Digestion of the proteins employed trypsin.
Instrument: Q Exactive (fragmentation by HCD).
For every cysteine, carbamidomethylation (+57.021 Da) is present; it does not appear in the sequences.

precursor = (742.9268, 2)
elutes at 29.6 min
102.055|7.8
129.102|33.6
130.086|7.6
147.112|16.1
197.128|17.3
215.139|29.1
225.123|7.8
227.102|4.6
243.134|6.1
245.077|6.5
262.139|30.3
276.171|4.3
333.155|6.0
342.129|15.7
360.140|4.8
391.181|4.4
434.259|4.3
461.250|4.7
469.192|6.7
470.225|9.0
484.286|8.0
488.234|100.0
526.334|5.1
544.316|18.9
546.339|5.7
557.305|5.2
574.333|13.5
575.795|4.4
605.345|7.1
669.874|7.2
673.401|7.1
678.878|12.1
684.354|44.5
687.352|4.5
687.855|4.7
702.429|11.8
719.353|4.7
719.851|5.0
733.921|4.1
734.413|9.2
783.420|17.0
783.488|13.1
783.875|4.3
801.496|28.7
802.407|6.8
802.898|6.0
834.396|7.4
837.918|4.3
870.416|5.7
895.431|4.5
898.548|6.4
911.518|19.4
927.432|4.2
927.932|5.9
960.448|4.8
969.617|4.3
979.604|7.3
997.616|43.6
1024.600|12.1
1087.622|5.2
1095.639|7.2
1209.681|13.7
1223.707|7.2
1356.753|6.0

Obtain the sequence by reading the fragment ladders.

Neutral mass 1483.839 Da (precursor m/z 742.9268, 2+).

y ladder, read from the C-terminal end, beginning with water plus a proton (19.018):
y1 147.112: +128.094 = K
y2 262.139: +115.027 = D
y3 391.181: +129.042 = E
y4 488.234: +97.053 = P
y6 684.354: +196.120 = a gap that fits P + V (order open)
y7 783.420: +99.066 = V
y8 911.518: +128.098 = K
y9 1024.600: +113.082 = L/I
y10 1095.639: +71.039 = A
y11 1209.681: +114.042 = N
y12 1356.753: +147.072 = F
Going from the last y ion to the whole peptide (MH+): 128.09 = K

b ladder, starting at 1.007 for a proton, read from the N-terminus:
b2 276.171: +275.164 = a gap that fits F + K (order open)
b4 461.250: +185.079 = a gap that fits A + N, or G + Q (order open)
b5 574.333: +113.083 = L/I
b6 702.429: +128.096 = K
b7 801.496: +99.067 = V
b8 898.548: +97.052 = P
b9 997.616: +99.068 = V
b11 1223.707: +226.091 = a gap that fits E + P (order open)
The last b ion falls 243.13 short of MH+ minus water, which corresponds to a gap that fits D + K, or R + S (order open)

We match the spectrum to KFNALKVPVPEDK, calculated mass 1483.840 Da. Note that the steps do not separate L from I.

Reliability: 99%
Matched peaks:
147.112  y_1+
262.139  y_2+
391.181  y_3+
488.234  y_4+
684.354  y_6+
783.420  y_7+
911.518  y_8+
1024.600  y_9+
1095.639  y_10+
1209.681  y_11+
605.345  y_11++
1356.753  y_12+
678.878  y_12++
276.171  b_2+
461.250  b_4+
574.333  b_5+
702.429  b_6+
801.496  b_7+
898.548  b_8+
997.616  b_9+
1223.707  b_11+
669.874  b_12++
129.102  y_1-H2O+
130.086  y_1-NH3+
470.225  y_4-H2O+
557.305  b_5-NH3+
783.488  b_7-H2O+
979.604  b_9-H2O+
546.339  a_5+
969.617  a_9+
733.921  precursor-H2O++
734.413  precursor-NH3++
197.128  internal VP
227.102  internal PE
245.077  internal ED
333.155  internal FNA
342.129  internal PED
102.055  imm(E)